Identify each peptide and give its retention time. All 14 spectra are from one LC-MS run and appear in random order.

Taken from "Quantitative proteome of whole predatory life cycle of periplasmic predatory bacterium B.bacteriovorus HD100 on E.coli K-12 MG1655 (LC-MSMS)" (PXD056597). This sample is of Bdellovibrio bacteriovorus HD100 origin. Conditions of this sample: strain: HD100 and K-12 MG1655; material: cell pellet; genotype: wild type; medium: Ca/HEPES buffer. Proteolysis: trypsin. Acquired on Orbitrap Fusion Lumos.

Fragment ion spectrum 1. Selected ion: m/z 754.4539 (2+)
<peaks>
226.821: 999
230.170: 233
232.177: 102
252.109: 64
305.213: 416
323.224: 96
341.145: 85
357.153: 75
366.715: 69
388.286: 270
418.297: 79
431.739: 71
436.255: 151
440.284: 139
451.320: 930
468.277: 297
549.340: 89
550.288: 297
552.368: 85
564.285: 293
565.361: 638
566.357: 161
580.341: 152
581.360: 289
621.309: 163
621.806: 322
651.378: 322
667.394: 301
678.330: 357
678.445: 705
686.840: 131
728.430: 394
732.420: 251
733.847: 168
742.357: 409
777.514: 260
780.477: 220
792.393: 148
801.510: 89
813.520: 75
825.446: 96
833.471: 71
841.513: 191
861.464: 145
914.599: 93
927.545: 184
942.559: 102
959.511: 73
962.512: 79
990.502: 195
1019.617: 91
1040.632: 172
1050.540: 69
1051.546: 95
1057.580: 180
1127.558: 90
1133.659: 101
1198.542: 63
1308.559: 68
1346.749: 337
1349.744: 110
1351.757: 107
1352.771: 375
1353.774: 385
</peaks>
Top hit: (+304.21)-YLFLTDK(+304.21)
Estimated probability: 99%
What each peak is: 451.32 [y1]; 667.39 [y3]; 780.48 [y4]; 927.55 [y5]; 1040.63 [y6]; 468.28 [b1]; 581.36 [b2]; 728.43 [b3]; 841.51 [b4]; 942.56 [b5]; 1057.58 [b6]; 440.28 [a1]; 813.52 [a4]; 305.21 [whole tag]
RT: 81.0 min

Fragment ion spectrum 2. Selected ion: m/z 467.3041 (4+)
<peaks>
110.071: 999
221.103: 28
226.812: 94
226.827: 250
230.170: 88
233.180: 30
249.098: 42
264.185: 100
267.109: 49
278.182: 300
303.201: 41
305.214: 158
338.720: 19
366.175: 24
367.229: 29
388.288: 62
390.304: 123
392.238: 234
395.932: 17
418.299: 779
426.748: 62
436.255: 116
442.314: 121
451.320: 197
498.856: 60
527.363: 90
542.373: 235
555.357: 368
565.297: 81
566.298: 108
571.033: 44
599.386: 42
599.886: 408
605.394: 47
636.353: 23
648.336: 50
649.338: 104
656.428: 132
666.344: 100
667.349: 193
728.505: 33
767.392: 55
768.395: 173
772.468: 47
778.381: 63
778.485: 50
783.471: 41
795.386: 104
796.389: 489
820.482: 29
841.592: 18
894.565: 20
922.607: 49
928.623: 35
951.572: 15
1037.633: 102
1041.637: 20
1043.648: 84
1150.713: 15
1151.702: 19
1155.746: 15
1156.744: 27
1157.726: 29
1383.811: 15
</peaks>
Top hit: (+304.21)-LHIDSLK(+304.21)K(+304.21)
Estimated probability: 95%
What each peak is: 451.32 [y1]; 442.31 [y2^2]; 498.86 [y3^2]; 542.37 [y4^2]; 599.89 [y5^2]; 656.43 [y6^2]; 418.30 [b1]; 555.36 [b2]; 278.18 [b2^2]; 783.47 [b4]; 392.24 [b4^2]; 426.75 [b5-H2O^2]; 390.30 [a1]; 527.36 [a2]; 366.18 [int HID]; 110.07 [imm H]; 305.21 [whole tag]
RT: 58.9 min

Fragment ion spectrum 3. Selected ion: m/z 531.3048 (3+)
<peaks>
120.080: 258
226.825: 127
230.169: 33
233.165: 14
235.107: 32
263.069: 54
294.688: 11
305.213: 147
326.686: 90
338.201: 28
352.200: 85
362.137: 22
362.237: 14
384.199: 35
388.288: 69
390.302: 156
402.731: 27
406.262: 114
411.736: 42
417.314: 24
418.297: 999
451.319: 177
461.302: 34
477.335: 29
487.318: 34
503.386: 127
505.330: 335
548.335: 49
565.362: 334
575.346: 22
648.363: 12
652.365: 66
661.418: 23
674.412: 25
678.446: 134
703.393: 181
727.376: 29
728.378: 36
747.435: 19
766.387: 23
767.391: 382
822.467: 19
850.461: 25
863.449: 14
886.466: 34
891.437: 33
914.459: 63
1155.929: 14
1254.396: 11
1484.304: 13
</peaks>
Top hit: (+304.21)-TVM(+15.99)DFLNK(+304.21)
Estimated probability: 99%
What each peak is: 451.32 [y1]; 565.36 [y2]; 678.45 [y3]; 406.26 [b1]; 505.33 [b2]; 652.37 [b3]; 767.39 [b4]; 914.46 [b5]; 548.34 [y2-NH3]; 661.42 [y3-NH3]; 487.32 [b2-H2O]; 703.39 [b4-CH4SO]; 850.46 [b5-CH4SO]; 477.34 [a2]; 886.47 [a5]; 263.07 [int M(+15.99)D]; 362.14 [int VM(+15.99)D]; 120.08 [imm F]; 305.21 [whole tag]
RT: 70.4 min

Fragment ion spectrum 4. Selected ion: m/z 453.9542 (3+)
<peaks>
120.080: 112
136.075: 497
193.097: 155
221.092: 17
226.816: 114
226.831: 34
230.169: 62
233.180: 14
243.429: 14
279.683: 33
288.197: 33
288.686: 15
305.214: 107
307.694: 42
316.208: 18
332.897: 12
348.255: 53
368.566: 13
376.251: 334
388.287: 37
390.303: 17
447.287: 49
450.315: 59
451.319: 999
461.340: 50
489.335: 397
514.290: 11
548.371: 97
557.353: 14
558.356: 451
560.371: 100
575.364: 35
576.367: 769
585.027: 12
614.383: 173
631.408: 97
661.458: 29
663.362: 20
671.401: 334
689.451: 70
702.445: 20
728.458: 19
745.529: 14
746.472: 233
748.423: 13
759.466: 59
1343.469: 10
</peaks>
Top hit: (+304.21)-ALSLGYK(+304.21)
Estimated probability: 99%
What each peak is: 451.32 [y1]; 614.38 [y2]; 307.69 [y2^2]; 671.40 [y3]; 376.25 [b1]; 489.34 [b2]; 576.37 [b3]; 689.45 [b4]; 746.47 [b5]; 558.36 [b3-H2O]; 728.46 [b5-H2O]; 348.26 [a1]; 461.34 [a2]; 548.37 [a3]; 661.46 [a4]; 193.10 [int GY-CO]; 221.09 [int GY]; 136.08 [imm Y]; 305.21 [whole tag]
RT: 65.7 min

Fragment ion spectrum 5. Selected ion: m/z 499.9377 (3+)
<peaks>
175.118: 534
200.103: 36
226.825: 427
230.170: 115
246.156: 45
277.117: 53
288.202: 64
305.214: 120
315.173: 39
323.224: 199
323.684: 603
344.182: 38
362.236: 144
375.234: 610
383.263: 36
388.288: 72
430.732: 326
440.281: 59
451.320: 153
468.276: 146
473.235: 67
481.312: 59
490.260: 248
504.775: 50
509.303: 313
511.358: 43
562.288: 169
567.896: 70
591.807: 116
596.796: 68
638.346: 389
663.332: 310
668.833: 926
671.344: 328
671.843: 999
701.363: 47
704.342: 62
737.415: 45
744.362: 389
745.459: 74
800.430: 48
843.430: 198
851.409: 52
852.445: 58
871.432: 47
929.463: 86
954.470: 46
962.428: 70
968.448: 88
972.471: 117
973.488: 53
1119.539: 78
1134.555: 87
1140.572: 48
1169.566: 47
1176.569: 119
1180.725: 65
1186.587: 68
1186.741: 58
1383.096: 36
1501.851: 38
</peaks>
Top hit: (+304.21)-GFEVDRDSLR
Estimated probability: 99%
What each peak is: 175.12 [y1]; 288.20 [y2]; 375.23 [y3]; 490.26 [y4]; 323.68 [y5^2]; 430.73 [y7^2]; 362.24 [b1]; 509.30 [b2]; 638.35 [b3]; 737.42 [b4]; 852.45 [b5]; 504.78 [b6^2]; 562.29 [b7^2]; 473.24 [y4-NH3]; 315.17 [y5-NH3^2]; 744.36 [y6-NH3]; 843.43 [y7-NH3]; 972.47 [y8-NH3]; 1119.54 [y9-NH3]; 596.80 [b8-H2O^2]; 481.31 [a2]; 277.12 [int FE]; 305.21 [whole tag]
RT: 50.7 min

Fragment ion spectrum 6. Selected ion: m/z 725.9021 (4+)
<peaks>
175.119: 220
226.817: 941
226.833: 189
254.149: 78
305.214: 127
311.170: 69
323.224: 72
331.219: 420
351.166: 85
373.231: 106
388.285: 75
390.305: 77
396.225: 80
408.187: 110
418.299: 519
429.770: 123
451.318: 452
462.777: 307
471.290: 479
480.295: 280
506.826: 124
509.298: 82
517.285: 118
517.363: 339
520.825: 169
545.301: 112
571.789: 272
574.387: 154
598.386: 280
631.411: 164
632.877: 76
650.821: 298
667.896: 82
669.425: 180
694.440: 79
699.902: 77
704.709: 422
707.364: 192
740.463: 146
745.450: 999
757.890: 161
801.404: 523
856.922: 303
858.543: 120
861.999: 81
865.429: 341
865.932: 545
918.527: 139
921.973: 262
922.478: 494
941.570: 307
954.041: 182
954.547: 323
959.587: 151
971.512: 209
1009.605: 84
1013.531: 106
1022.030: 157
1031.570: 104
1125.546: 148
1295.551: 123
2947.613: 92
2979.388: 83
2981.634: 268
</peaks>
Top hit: (+304.21)-IVGGNLTVLQSTLGTPWQVDADRR
Estimated probability: 99%
What each peak is: 175.12 [y1]; 331.22 [y2]; 517.29 [y4]; 571.79 [y9^2]; 650.82 [y11^2]; 707.36 [y12^2]; 757.89 [y13^2]; 801.40 [y14^2]; 865.43 [y15^2]; 921.97 [y16^2]; 971.51 [y17^2]; 1022.03 [y18^2]; 418.30 [b1]; 517.36 [b2]; 574.39 [b3]; 631.41 [b4]; 745.45 [b5]; 858.54 [b6]; 959.59 [b7]; 1125.55 [y9-NH3]; 856.92 [y15-NH3^2]; 1013.53 [y18-NH3^2]; 941.57 [b7-H2O]; 390.31 [a1]; 305.21 [whole tag]; 865.93 [y15^2 13C]; 922.48 [y16^2 13C]
RT: 86.4 min

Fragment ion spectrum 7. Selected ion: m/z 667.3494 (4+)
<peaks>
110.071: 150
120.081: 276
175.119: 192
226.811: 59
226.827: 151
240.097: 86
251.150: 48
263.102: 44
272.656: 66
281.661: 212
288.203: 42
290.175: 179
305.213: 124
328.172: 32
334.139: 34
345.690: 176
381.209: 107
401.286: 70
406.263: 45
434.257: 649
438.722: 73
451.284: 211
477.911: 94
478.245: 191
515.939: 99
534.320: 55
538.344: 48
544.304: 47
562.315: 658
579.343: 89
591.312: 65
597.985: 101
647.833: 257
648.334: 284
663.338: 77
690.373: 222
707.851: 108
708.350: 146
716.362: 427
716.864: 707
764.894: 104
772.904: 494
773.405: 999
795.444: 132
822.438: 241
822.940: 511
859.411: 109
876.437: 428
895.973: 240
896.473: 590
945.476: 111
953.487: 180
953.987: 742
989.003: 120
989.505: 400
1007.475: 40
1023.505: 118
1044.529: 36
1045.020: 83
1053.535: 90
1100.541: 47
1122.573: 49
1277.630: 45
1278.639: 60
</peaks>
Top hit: (+304.21)-EQQADFVLHNNRDEQHLLR
Estimated probability: 99%
What each peak is: 175.12 [y1]; 288.20 [y2]; 401.29 [y3]; 538.34 [y4]; 795.44 [y6]; 647.83 [y10^2]; 716.36 [y11^2]; 477.91 [y11^3]; 772.90 [y12^2]; 822.44 [y13^2]; 895.97 [y14^2]; 953.49 [y15^2]; 989.00 [y16^2]; 434.26 [b1]; 562.32 [b2]; 690.37 [b3]; 876.44 [b5]; 1023.51 [b6]; 1122.57 [b7]; 1277.63 [y10-NH3]; 707.85 [y11-NH3^2]; 1044.53 [y17-NH3^2]; 544.30 [b2-H2O]; 859.41 [b5-NH3]; 406.26 [a1]; 534.32 [a2]; 251.15 [int LH]; 263.10 [int DF]; 334.14 [int ADF]; 110.07 [imm H]; 120.08 [imm F]; 305.21 [whole tag]; 648.33 [y10^2 13C]; 708.35 [y11-NH3^2 13C]; 716.86 [y11^2 13C]; 1278.64 [y10-NH3 13C]
RT: 52.0 min

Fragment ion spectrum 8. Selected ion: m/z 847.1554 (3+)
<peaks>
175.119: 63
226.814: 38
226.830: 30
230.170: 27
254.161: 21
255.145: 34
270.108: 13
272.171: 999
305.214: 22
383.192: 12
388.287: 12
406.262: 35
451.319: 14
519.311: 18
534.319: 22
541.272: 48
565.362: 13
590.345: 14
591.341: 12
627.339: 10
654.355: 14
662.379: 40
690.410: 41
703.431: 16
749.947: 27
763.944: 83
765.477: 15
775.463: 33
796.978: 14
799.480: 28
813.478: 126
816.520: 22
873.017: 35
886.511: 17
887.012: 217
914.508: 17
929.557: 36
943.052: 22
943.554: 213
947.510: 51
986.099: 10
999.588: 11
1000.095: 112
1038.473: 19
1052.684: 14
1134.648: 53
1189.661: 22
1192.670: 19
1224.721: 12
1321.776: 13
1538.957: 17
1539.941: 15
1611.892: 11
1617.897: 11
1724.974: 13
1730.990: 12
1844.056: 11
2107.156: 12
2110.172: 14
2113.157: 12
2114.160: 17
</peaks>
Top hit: (+304.21)-TQGALGDK(+304.21)FVFIIPGDPR
Estimated probability: 99%
What each peak is: 175.12 [y1]; 272.17 [y2]; 541.27 [y5]; 654.36 [y6]; 914.51 [y8]; 796.98 [y11^2]; 406.26 [b1]; 534.32 [b2]; 591.34 [b3]; 662.38 [b4]; 775.46 [b5]; 947.51 [b7]; 690.41 [b8^2]; 763.94 [b9^2]; 813.48 [b10^2]; 887.01 [b11^2]; 943.55 [b12^2]; 1000.10 [b13^2]; 1134.65 [b16^2]; 254.16 [y2-H2O]; 255.15 [y2-NH3]; 270.11 [int PGD]; 383.19 [int IPGD]; 305.21 [whole tag]
RT: 84.7 min

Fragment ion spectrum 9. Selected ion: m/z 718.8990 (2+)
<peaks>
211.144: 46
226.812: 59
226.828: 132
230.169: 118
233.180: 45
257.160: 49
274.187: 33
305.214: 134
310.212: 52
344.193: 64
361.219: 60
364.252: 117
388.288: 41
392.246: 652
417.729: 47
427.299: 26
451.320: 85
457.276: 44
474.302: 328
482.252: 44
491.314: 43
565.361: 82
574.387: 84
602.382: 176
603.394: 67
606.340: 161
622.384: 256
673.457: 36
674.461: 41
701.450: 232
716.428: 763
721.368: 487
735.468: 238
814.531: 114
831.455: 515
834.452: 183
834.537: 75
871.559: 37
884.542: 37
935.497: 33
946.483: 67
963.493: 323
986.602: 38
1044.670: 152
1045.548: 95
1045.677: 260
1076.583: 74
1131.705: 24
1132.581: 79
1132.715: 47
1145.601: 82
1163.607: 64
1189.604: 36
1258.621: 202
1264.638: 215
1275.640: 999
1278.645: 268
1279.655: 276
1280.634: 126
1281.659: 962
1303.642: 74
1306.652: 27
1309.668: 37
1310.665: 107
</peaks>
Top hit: (+304.21)-SVDDLELSVR
Estimated probability: 99%
What each peak is: 274.19 [y2]; 361.22 [y3]; 474.30 [y4]; 716.43 [y6]; 831.46 [y7]; 946.48 [y8]; 1045.55 [y9]; 392.25 [b1]; 491.31 [b2]; 606.34 [b3]; 721.37 [b4]; 834.45 [b5]; 963.49 [b6]; 1076.58 [b7]; 1163.61 [b8]; 257.16 [y2-NH3]; 344.19 [y3-NH3]; 457.28 [y4-NH3]; 1145.60 [b8-H2O]; 364.25 [a1]; 935.50 [a6]; 305.21 [whole tag]
RT: 64.2 min

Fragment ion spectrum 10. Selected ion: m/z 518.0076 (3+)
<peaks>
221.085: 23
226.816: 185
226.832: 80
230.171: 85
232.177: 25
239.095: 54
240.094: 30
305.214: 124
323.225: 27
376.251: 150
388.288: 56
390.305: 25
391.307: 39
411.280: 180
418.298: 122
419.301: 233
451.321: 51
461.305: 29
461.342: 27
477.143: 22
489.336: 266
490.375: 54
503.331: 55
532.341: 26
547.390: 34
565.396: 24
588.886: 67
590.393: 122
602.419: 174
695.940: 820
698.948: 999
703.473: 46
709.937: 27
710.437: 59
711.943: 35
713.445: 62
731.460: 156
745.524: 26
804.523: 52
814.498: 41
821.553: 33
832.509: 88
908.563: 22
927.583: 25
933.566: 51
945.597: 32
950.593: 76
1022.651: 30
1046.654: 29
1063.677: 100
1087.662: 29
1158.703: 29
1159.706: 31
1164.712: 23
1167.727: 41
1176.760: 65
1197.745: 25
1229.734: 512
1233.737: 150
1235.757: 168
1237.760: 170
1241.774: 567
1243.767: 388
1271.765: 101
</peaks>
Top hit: (+304.21)-ALIETIK(+304.21)R
Estimated probability: 99%
What each peak is: 821.55 [y4]; 411.28 [y4^2]; 950.59 [y5]; 1063.68 [y6]; 532.34 [y6^2]; 1176.76 [y7]; 588.89 [y7^2]; 376.25 [b1]; 489.34 [b2]; 602.42 [b3]; 731.46 [b4]; 832.51 [b5]; 945.60 [b6]; 590.39 [y2-NH3]; 703.47 [y3-NH3]; 804.52 [y4-NH3]; 933.57 [y5-NH3]; 1046.65 [y6-NH3]; 713.45 [b4-H2O]; 814.50 [b5-H2O]; 927.58 [b6-H2O]; 461.34 [a2]; 305.21 [whole tag]
RT: 63.1 min

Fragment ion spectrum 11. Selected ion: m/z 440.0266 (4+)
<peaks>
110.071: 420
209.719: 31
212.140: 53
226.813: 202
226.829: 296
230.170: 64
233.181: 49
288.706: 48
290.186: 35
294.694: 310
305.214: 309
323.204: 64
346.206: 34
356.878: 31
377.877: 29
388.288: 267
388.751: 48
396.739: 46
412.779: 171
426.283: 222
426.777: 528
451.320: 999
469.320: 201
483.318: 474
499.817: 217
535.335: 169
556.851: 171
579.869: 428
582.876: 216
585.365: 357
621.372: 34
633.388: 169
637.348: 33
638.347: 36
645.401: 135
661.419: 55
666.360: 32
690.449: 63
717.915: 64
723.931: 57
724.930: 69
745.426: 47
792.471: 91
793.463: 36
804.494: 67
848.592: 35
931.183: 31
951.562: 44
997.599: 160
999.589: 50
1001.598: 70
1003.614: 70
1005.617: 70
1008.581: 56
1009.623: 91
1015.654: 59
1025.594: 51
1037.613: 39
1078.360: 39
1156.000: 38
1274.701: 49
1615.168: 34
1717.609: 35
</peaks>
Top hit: (+304.21)-DK(+304.21)IFGHK(+304.21)
Estimated probability: 98%
What each peak is: 451.32 [y1]; 294.69 [y2^2]; 645.40 [y3]; 323.20 [y3^2]; 792.47 [y4]; 396.74 [y4^2]; 426.78 [b2^2]; 483.32 [b3^2]; 556.85 [b4^2]; 585.37 [b5^2]; 110.07 [imm H]; 305.21 [whole tag]
RT: 51.6 min

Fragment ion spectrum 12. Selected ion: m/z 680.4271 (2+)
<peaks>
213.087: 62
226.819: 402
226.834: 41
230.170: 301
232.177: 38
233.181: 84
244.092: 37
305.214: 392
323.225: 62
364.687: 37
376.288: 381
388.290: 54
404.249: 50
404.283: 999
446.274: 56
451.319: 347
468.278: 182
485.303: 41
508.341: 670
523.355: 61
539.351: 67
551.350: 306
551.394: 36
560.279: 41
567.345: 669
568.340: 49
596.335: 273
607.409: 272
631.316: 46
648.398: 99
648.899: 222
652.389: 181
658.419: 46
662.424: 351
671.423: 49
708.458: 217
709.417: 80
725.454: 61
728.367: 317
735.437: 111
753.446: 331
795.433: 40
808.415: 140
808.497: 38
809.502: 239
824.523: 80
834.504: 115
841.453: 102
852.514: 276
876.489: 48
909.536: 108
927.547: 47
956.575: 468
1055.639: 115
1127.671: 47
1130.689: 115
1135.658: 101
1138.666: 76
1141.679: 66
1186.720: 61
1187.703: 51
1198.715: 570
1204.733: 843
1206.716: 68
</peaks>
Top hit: (+304.21)-VFTTVGK(+304.21)
Estimated probability: 99%
What each peak is: 451.32 [y1]; 508.34 [y2]; 607.41 [y3]; 708.46 [y4]; 809.50 [y5]; 956.58 [y6]; 404.28 [b1]; 551.35 [b2]; 753.45 [b4]; 852.51 [b5]; 909.54 [b6]; 735.44 [b4-H2O]; 834.50 [b5-H2O]; 376.29 [a1]; 523.36 [a2]; 725.45 [a4]; 824.52 [a5]; 671.42 [precursor-H2O^2]; 305.21 [whole tag]
RT: 64.3 min

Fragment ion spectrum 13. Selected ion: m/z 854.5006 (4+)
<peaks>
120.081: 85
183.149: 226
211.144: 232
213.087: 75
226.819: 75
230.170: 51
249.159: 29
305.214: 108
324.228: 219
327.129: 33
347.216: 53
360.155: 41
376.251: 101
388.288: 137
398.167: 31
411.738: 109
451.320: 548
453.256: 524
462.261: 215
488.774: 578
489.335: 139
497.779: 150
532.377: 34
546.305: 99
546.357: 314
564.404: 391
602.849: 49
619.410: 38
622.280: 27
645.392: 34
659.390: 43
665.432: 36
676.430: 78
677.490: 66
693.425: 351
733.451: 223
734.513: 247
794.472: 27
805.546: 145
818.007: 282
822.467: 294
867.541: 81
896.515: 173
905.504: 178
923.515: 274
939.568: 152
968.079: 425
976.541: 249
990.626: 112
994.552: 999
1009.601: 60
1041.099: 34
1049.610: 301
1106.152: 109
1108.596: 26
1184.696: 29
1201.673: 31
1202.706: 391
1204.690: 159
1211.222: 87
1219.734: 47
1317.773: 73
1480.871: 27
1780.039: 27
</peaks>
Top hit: (+304.21)-ALGFETAPILYGGSVK(+304.21)PDNAAGLIK(+304.21)
Estimated probability: 99%
What each peak is: 451.32 [y1]; 564.40 [y2]; 677.49 [y3]; 734.51 [y4]; 805.55 [y5]; 990.63 [y7]; 1202.71 [y9]; 818.01 [y10^2]; 867.54 [y11^2]; 939.57 [y13^2]; 968.08 [y14^2]; 1049.61 [y15^2]; 1106.15 [y16^2]; 1211.22 [y18^2]; 376.25 [b1]; 489.34 [b2]; 546.36 [b3]; 693.43 [b4]; 822.47 [b5]; 923.52 [b6]; 994.55 [b7]; 1204.69 [b9]; 1317.77 [b10]; 1184.70 [y9-H2O]; 1041.10 [y15-NH3^2]; 905.50 [b6-H2O]; 976.54 [b7-H2O]; 665.43 [a4]; 794.47 [a5]; 183.15 [int PI-CO]; 211.14 [int PI]; 213.09 [int PD]; 324.23 [int PIL]; 327.13 [int PDN]; 398.17 [int PDNA]; 532.38 [int VK(+304.21)]; 619.41 [int SVK(+304.21)]; 645.39 [int K(+304.21)PD]; 676.43 [int GSVK(+304.21)]; 120.08 [imm F]; 305.21 [whole tag]
RT: 86.0 min

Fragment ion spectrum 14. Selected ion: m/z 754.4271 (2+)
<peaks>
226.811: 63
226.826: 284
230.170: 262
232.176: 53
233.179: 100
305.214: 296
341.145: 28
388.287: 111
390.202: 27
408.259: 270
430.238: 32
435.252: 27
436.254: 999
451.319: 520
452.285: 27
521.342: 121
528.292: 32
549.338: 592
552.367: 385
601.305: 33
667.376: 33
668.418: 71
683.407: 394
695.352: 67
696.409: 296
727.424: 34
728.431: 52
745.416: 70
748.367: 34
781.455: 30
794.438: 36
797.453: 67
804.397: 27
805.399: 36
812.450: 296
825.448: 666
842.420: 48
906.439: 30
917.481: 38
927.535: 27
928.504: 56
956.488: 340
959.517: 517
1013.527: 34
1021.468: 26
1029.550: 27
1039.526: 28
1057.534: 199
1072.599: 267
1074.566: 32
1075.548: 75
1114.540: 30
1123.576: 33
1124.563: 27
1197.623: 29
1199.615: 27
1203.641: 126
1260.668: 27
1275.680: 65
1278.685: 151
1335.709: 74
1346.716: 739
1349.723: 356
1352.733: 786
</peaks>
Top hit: (+304.21)-MIFEMTK(+304.21)
Estimated probability: 99%
What each peak is: 451.32 [y1]; 552.37 [y2]; 683.41 [y3]; 812.45 [y4]; 959.52 [y5]; 1072.60 [y6]; 436.25 [b1]; 549.34 [b2]; 696.41 [b3]; 825.45 [b4]; 956.49 [b5]; 1057.53 [b6]; 794.44 [y4-H2O]; 528.29 [y6-NH3^2]; 1039.53 [b6-H2O]; 408.26 [a1]; 521.34 [a2]; 797.45 [a4]; 745.42 [precursor-H2O^2]; 390.20 [int IFE]; 305.21 [whole tag]
RT: 80.8 min